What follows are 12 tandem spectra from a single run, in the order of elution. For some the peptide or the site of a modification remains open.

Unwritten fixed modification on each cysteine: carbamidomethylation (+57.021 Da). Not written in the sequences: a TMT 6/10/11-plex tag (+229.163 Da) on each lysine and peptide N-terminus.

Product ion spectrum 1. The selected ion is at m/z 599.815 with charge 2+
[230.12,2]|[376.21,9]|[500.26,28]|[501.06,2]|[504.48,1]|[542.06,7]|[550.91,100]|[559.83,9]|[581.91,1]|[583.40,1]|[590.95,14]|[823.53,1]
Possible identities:
- S(+79.97)GGPSQK - tentative, 60%
- SGGPS(+79.97)QK - speculative, 35%
Peaks accounted for (best match): y1 = 376.21, y2 = 504.48, b6 = 823.53, prec-H3PO4(2+) = 550.91, prec-H2O(2+) = 590.95

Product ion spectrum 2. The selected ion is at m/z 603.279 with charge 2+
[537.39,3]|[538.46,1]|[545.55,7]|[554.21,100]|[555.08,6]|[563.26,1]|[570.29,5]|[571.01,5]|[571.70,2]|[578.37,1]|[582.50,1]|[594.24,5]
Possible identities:
- S(+79.97)QGSSQFR - tentative, 55%
- SQGS(+79.97)SQFR - speculative, 30%
Peaks accounted for (best match): y4 = 537.39, prec-H2O(2+) = 594.24, y4 isotope = 538.46

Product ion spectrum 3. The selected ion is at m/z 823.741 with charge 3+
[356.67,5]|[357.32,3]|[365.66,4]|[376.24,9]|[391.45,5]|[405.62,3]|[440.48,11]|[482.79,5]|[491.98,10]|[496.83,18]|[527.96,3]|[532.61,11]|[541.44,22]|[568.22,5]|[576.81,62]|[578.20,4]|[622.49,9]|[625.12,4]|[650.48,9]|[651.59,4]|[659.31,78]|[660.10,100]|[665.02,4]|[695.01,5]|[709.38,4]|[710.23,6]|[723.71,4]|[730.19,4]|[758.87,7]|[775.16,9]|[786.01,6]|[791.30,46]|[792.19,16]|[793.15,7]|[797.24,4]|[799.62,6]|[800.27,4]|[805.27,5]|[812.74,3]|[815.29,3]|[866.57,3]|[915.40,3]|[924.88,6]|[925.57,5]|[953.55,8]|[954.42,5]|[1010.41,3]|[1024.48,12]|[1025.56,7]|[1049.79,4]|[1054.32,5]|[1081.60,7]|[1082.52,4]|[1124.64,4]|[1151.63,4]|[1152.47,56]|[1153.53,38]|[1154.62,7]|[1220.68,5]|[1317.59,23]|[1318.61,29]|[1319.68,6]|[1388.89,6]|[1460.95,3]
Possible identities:
- RQS(+79.97)ESIAAPPVASEDMDK - fair, 80%
- RQSES(+79.97)IAAPPVASEDMDK - speculative, 15%
Peaks accounted for (best match): y1 = 376.24, y3 = 622.49, y5 = 866.57, y6 = 953.55, y7 = 1024.48, y9 = 1220.68, y10 = 1317.59, y10(2+) = 659.31, y11 = 1388.89, y11(2+) = 695.01, b6 = 1010.41, b7 = 1081.60, b7(2+) = 541.44, b8 = 1152.47, b12(2+) = 758.87, y10-H2O(2+) = 650.48, b4-H3PO4(2+) = 356.67, b5-H2O(2+) = 440.48, b6-H2O(2+) = 496.83, b8-H3PO4(2+) = 527.96, b9-H3PO4 = 1151.63, b12-H3PO4(2+) = 710.23, b8(2+) or b9-H3PO4(2+) = 576.81, prec-H3PO4(3+) = 791.30, y6 isotope = 954.42, y7 isotope = 1025.56, b7 isotope = 1082.52, b8 isotope = 1153.53

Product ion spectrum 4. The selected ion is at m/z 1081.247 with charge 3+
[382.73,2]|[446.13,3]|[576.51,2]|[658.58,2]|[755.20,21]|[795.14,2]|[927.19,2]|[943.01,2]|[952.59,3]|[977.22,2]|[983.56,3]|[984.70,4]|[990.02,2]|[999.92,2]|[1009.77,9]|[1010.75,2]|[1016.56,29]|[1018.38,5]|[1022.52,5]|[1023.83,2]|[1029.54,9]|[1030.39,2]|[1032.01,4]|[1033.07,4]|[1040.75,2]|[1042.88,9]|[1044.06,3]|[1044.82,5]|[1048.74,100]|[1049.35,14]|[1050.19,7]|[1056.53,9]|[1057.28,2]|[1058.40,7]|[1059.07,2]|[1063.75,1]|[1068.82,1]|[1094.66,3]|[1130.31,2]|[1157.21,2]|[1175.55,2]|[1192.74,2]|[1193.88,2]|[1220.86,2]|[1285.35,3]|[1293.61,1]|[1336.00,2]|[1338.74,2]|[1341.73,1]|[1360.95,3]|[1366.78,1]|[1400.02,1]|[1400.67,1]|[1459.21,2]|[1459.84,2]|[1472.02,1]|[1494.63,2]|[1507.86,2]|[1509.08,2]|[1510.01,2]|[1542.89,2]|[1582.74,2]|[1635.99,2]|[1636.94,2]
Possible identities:
- AKPLDVKS(+79.97)PEAQT(+79.97)PVQEEAK - good, 90%
Chemical formula: C126[13C]16H239N29[15N]4O47P2
Cleavages seen: 4 of 19
Peaks accounted for: y7 = 1029.54, b5 = 983.56, b11(2+) = 952.59, b12(2+) = 1016.56, b8-H3PO4 = 1509.08, b8-H3PO4(2+) = 755.20, b13-H3PO4(2+) = 1058.40, prec-H3PO4(3+) = 1048.74, y7 isotope = 1030.39, b8-H3PO4 isotope = 1510.01

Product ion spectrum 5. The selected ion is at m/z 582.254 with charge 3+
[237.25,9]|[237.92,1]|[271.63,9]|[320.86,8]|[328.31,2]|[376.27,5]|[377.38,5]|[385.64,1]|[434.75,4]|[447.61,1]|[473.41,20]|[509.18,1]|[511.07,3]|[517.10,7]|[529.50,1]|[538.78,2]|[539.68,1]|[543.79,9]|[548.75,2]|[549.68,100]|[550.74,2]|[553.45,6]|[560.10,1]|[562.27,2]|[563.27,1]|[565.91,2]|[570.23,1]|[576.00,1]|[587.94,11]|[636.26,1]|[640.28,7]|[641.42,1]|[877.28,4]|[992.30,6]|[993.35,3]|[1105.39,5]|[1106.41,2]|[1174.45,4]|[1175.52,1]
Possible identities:
- SDS(+79.97)DYDLS(+79.97)PK - tentative, 50%
- S(+79.97)DSDYDLS(+79.97)PK - speculative, 35%
- SDSDY(+79.97)DLS(+79.97)PK - speculative, 15%
Peaks accounted for (best match): y1 = 376.27, y2 = 473.41, y2(2+) = 237.25, y3 = 640.28, y3(2+) = 320.86, y5(2+) = 434.75, b5 = 877.28, b6 = 992.30, b7 = 1105.39, b7(2+) = 553.45, y3-H3PO4(2+) = 271.63, y4-H3PO4(2+) = 328.31, b8-H3PO4 = 1174.45, b8-H3PO4(2+) = 587.94, prec-H3PO4(3+) = 549.68, y3 isotope = 641.42, b6 isotope = 993.35, b7 isotope = 1106.41, b8-H3PO4 isotope = 1175.52

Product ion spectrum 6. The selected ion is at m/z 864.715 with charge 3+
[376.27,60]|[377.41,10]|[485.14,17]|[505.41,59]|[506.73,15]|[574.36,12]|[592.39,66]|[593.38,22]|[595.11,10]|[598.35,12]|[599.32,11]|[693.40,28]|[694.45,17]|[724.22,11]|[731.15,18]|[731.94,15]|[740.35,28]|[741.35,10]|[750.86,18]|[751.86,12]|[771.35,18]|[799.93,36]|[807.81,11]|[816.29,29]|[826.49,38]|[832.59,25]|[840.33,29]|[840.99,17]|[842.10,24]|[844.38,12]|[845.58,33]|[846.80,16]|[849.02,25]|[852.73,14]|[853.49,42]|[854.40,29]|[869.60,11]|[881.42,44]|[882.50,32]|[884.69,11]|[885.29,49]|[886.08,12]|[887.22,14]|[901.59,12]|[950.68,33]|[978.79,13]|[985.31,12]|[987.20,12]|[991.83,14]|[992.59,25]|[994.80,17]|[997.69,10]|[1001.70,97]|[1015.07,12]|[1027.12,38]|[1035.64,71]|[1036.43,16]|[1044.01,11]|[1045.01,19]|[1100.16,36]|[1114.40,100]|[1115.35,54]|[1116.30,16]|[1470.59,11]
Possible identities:
- ES(+79.97)ESDQEPEEEIGMTSEK - tentative, 60%
- ESES(+79.97)DQEPEEEIGMTSEK - speculative, 30%
Peaks accounted for (best match): y1 = 376.27, y2 = 505.41, y3 = 592.39, y4 = 693.40, y6 = 881.42, y11(2+) = 740.35, b6 = 985.31, b7 = 1114.40, b11(2+) = 799.93, b13(2+) = 885.29, b14(2+) = 950.68, y3-H2O = 574.36, b4-H2O = 724.22, b11-H3PO4(2+) = 750.86, b12-H3PO4(2+) = 807.81, b14-H3PO4(2+) = 901.59, b16-H2O(2+) = 1035.64, b17-H2O(2+) = 1100.16, y1 isotope = 377.41, y3 isotope = 593.38, y6 isotope = 882.50, b7 isotope = 1115.35

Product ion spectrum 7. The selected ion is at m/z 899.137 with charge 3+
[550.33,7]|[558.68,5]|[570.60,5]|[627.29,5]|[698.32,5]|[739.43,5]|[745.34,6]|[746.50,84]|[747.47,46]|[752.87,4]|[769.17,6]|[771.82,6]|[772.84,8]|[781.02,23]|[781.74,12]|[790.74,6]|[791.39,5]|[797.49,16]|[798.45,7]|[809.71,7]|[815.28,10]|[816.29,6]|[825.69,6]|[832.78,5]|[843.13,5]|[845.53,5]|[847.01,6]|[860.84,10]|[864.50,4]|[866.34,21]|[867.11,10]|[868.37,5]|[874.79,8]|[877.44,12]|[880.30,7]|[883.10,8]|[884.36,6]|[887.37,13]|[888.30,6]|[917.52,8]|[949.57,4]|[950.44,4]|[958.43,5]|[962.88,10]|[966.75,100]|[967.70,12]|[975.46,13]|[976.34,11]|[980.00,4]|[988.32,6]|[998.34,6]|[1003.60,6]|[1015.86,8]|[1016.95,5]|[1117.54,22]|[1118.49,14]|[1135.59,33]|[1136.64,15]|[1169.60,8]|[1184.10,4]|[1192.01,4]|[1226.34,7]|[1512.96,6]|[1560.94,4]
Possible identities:
- TVGT(+79.97)PIASVPGSTNTGTVPGSEK - fair, 70%
- TVGTPIAS(+79.97)VPGSTNTGTVPGSEK - speculative, 15%
Peaks accounted for (best match): y5 = 746.50, y6 = 845.53, y14 = 1560.94, y14(2+) = 781.02, b7 = 949.57, b9 = 1135.59, b13(2+) = 739.43, b15(2+) = 847.01, b9-H2O = 1117.54, b17-H3PO4(2+) = 877.44, b18(2+) or b19-H3PO4(2+) = 975.46, y5 isotope = 747.47, b9-H2O isotope = 1118.49, b9 isotope = 1136.64

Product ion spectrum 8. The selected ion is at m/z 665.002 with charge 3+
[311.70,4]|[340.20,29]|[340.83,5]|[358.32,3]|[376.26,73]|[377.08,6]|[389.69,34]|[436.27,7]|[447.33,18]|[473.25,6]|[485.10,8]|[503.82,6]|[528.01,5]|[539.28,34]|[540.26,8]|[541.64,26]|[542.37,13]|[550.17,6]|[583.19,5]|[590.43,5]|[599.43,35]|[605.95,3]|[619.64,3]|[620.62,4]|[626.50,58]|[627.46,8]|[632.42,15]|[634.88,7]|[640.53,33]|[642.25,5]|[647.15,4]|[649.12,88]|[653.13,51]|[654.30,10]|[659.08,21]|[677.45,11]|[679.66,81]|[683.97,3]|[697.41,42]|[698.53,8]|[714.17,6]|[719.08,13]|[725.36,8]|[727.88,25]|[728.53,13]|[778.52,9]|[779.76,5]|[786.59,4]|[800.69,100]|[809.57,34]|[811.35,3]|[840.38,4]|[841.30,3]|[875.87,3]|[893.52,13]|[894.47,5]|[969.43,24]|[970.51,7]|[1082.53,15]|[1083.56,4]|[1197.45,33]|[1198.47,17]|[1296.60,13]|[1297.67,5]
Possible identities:
- SQS(+79.97)IDEIDVGTYK - tentative, 55%
- S(+79.97)QSIDEIDVGTYK - tentative, 40%
Peaks accounted for (best match): y1 = 376.26, y2 = 539.28, y3 = 640.53, y4 = 697.41, y9(2+) = 634.88, b4 = 725.36, b5 = 840.38, b6 = 969.43, b6(2+) = 485.10, b7 = 1082.53, b7(2+) = 541.64, b8 = 1197.45, b8(2+) = 599.43, b9 = 1296.60, b9(2+) = 649.12, b10(2+) = 677.45, b11(2+) = 727.88, b12(2+) = 809.57, y1-H2O = 358.32, y5-H2O = 778.52, y6-H2O = 893.52, y6-H2O(2+) = 447.33, y7-H2O(2+) = 503.82, b6-H3PO4(2+) = 436.27, b8-H2O(2+) = 590.43, b11-H2O(2+) = 719.08, b12-H2O(2+) = 800.69, prec-H3PO4(3+) = 632.42, prec-H2O(3+) = 659.08, y1 isotope = 377.08, y2 isotope = 540.26, y4 isotope = 698.53, b6 isotope = 970.51, b7 isotope = 1083.56, b8 isotope = 1198.47, b9 isotope = 1297.67

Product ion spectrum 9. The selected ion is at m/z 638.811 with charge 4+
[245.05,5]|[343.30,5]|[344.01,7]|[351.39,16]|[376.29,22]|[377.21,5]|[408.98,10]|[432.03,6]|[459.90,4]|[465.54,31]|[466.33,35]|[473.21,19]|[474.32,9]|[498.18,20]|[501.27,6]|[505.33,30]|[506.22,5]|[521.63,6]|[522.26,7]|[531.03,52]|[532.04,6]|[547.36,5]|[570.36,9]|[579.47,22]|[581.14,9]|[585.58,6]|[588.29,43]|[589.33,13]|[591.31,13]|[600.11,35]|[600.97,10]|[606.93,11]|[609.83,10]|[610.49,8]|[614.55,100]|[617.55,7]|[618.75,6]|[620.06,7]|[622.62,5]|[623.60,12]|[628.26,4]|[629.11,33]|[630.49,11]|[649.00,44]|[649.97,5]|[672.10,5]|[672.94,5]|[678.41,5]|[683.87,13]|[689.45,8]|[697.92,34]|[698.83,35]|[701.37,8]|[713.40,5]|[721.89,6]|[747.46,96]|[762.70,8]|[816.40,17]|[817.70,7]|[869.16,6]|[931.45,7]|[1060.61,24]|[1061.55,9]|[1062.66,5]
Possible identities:
- ASLSPMDEPVPDSES(+79.97)PVEK - fair, 75%
- ASLSPMDEPVPDS(+79.97)ESPVEK - speculative, 25%
Peaks accounted for (best match): y1 = 376.29, y2 = 505.33, y4 = 701.37, y4(2+) = 351.39, y9(2+) = 649.00, y10(2+) = 698.83, y13(2+) = 869.16, b3 = 501.27, b4 = 588.29, b6 = 816.40, b6(2+) = 408.98, b7 = 931.45, b7(2+) = 466.33, b8 = 1060.61, b9(2+) = 579.47, b10(2+) = 629.11, y10-H2O(2+) = 689.45, y12-H3PO4(2+) = 762.70, a3 = 473.21, b4-H2O or b9-H2O(2+) = 570.36, y9-H3PO4(2+) or y8(2+) = 600.11, prec-H3PO4(4+) = 614.55, y1 isotope = 377.21, y2 isotope = 506.22, b4 isotope = 589.33, b8 isotope = 1061.55

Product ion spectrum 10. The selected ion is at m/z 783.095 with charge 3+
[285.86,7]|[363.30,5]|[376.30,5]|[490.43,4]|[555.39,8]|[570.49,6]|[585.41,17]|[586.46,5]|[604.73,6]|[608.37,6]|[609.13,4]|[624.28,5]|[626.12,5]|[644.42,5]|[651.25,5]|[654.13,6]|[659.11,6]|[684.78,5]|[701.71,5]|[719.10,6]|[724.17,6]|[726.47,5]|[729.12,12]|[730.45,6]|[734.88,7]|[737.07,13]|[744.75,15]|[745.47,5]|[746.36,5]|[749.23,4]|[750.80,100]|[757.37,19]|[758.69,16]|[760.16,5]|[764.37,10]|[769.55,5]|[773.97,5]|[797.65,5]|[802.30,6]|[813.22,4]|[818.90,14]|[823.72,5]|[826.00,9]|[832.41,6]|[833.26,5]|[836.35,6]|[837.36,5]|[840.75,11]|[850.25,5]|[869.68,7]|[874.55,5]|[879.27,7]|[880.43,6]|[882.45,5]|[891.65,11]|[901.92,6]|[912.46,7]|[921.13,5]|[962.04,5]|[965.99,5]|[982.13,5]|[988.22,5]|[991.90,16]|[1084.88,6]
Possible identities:
- IMETSPTLLQIS(+79.97)PGPPK - good, 90%
Chemical formula: C97[13C]8H178N21[15N]2O32PS
Cleavages seen: 3 of 16
Peaks accounted for: y1 = 376.30, y3 = 570.49, y6 = 891.65, b11(2+) = 729.12, b3-H2O = 585.41, b14-H3PO4(2+) = 840.75, prec-H3PO4(3+) = 750.80, b3-H2O isotope = 586.46

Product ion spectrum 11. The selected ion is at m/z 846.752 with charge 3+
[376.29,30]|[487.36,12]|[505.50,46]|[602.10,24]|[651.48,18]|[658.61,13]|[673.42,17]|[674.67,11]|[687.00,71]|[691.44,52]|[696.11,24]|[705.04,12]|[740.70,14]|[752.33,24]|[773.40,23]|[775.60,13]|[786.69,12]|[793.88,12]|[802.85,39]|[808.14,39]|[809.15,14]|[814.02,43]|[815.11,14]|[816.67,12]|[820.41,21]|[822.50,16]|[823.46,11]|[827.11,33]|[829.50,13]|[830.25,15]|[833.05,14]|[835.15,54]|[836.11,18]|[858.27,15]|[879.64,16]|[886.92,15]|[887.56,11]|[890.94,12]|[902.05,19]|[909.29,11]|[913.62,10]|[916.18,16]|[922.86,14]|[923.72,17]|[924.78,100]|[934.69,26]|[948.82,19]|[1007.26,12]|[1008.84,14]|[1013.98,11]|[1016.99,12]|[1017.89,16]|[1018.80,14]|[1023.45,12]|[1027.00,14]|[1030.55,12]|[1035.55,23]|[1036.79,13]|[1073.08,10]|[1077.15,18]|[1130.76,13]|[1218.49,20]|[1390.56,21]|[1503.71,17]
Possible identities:
- TFLET(+79.97)STETALTNEWEK - speculative, 35%
- TFLETS(+79.97)TETALTNEWEK - speculative, 35%
- TFLETST(+79.97)ETALTNEWEK - speculative, 10%
- T(+79.97)FLETSTETALTNEWEK - speculative, 10%
Peaks accounted for (best match): y1 = 376.29, y2 = 505.50, y3 = 691.44, y4 = 820.41, y5 = 934.69, y6 = 1035.55, b8 = 1218.49, b10 = 1390.56, b10(2+) = 696.11, b11 = 1503.71, b11(2+) = 752.33, b12(2+) = 802.85, b14(2+) = 924.78, y2-H2O = 487.36, y3-H2O = 673.42, b9-H2O(2+) = 651.48, b10-H2O(2+) = 687.00, b12-H2O(2+) = 793.88, b16-H2O(2+) = 1073.08, prec-H3PO4(3+) = 814.02

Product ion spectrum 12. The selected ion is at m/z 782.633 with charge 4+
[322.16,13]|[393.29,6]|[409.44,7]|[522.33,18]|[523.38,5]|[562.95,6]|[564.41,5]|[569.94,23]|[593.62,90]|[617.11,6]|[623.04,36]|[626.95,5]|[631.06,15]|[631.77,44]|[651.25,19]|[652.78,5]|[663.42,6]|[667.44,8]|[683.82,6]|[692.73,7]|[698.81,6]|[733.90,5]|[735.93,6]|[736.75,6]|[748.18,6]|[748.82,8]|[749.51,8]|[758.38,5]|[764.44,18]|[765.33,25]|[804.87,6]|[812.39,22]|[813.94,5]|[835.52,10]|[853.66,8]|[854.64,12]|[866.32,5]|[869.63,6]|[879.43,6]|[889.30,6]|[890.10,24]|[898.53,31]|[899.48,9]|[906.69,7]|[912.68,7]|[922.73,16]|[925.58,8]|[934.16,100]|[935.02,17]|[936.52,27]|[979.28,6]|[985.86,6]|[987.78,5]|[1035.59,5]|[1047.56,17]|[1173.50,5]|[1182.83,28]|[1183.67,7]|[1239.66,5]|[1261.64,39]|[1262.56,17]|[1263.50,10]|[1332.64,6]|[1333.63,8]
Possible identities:
- RLSLES(+79.97)EGANEGATAAPELSALEEAFR - fair, 70%
- RLS(+79.97)LESEGANEGATAAPELSALEEAFR - speculative, 30%
Peaks accounted for (best match): y2 = 322.16, y3 = 393.29, y4 = 522.33, y5 = 651.25, y6 = 764.44, y7 = 835.52, y8 = 922.73, y9 = 1035.59, y11 = 1261.64, y11(2+) = 631.77, y12 = 1332.64, b7(2+) = 562.95, b9(2+) = 626.95, b13(2+) = 812.39, b15(2+) = 898.53, b16(2+) = 934.16, b21(2+) = 1182.83, b14-H3PO4(2+) = 813.94, y4 isotope = 523.38, y11 isotope = 1262.56

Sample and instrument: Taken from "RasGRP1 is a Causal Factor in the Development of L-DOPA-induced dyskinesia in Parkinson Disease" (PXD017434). The sample analysed here came from Mus musculus. The study asks how striatal RasGRP1 contributes to L-DOPA-induced dyskinesia in a 6-hydroxydopamine lesioned mouse model of Parkinson disease. Striatum from wild type and RasGRP1 knockout mice treated with L-DOPA was analysed by TMT-labelled phosphoproteomics, with both genotypes multiplexed in each plex. Experimental condition: material: striatum; treatment: L-DOPA; extract: phosphopeptide enrichment (Fe-NTA). Protease: trypsin. Fragmentation by CID; spectra measured on Orbitrap Fusion. Fragment masses are of low resolution, good to about 0.5 m/z.